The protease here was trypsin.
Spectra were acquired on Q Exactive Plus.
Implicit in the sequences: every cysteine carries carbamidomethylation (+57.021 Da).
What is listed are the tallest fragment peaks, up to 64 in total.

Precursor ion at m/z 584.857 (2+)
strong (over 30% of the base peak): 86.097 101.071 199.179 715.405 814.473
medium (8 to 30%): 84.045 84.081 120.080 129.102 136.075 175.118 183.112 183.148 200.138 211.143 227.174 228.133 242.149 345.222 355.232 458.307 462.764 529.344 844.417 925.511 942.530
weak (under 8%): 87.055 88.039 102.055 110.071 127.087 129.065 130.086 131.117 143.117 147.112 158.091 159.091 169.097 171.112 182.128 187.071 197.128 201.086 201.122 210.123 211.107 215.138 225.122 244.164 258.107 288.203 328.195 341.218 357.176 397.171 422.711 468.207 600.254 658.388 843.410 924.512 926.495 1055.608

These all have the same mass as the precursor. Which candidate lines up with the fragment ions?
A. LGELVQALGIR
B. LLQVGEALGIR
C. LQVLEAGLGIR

LLQVGEALGIR (B).

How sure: 99%
Peaks accounted for: Imm-E-H2O 84.045, Imm-L/I 86.097, Imm-Q 101.071, Imm-E 102.055, int(LG-CO) 143.117, y1-NH3 158.091, int(LG) 171.112, y1 175.118, int(GE) 187.071, a2 199.179, int(QV-CO) 200.138, int(EA) 201.086, b2 227.174, int(QV) 228.133, int(LQ) 242.149, int(GEA) 258.107, y2 288.203, y3-NH3 328.195, int(LQV) 341.218, y3 345.222, b3 355.232, int(VGEA) 357.176, y4 458.307, y9-H2O 2+ 462.764, y5 529.344, y6 658.388, y7 715.405, y8 814.473, y9-NH3 925.511, y9 942.530, y10 1055.608